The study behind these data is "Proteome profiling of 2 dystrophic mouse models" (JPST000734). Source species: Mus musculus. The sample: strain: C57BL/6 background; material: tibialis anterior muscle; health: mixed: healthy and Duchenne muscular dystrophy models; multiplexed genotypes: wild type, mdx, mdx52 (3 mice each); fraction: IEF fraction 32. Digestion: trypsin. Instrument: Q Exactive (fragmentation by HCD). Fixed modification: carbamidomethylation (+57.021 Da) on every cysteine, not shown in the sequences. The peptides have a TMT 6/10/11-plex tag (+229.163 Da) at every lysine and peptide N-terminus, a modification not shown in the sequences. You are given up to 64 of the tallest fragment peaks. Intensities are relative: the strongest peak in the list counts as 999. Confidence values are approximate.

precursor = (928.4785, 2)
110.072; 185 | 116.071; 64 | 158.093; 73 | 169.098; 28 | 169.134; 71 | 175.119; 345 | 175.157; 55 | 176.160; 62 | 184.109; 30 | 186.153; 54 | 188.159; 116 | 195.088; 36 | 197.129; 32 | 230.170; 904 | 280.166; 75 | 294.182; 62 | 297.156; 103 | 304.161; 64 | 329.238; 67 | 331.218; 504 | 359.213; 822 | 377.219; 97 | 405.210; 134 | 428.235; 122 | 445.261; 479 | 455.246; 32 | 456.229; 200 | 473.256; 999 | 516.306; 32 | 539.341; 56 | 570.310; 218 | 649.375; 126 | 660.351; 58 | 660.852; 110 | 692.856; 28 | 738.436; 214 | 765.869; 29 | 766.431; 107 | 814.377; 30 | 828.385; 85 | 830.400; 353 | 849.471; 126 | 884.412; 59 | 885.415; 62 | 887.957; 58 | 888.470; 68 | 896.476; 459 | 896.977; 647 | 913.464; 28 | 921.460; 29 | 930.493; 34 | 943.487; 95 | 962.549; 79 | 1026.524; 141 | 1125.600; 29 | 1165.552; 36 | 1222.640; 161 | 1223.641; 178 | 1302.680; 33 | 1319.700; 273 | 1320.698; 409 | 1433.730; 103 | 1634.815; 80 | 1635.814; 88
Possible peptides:
1) ENPPVM[+15.9949]LPAQETER 99%
Modified residues: oxidation on M6; Theoretical neutral mass: 1854.9349 Da; Mass error: +4.1 ppm; Cleavages seen: 9 of 13; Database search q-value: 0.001; Protein: Chaperone Ric-8A (Ric8a, Q3TIR3); Protein positions: 206-219; Protein's organism: Mus musculus; Measured neutral mass: 1854.942 Da
Ions assigned: 473.26 is b2; 230.17 is intact tag; 359.21 is b1; 896.98 is p-CH4SO^2 13C; 331.22 is a1; 445.26 is a2; 896.48 is p-CH4SO^2; 1320.70 is y12-CH4SO 13C; 830.40 is y7; 175.12 is y1; 1319.70 is y12-CH4SO; 570.31 is b3; 738.44 is a5; 456.23 is b2-NH3; 1223.64 is y11-CH4SO 13C; 1222.64 is y11-CH4SO; 1026.52 is y9-CH4SO; 405.21 is y3; 849.47 is b6-CH4SO; 766.43 is b5; 297.16 is internal PAQ; 1433.73 is b11-H2O; 943.49 is y8; 962.55 is b7-CH4SO; 158.09 is y1-NH3; 169.13 is internal PV-CO; 304.16 is y2; 294.18 is internal PPV; 197.13 is internal PV; 455.25 is b2-H2O; 913.46 is b6; 169.10 is internal PA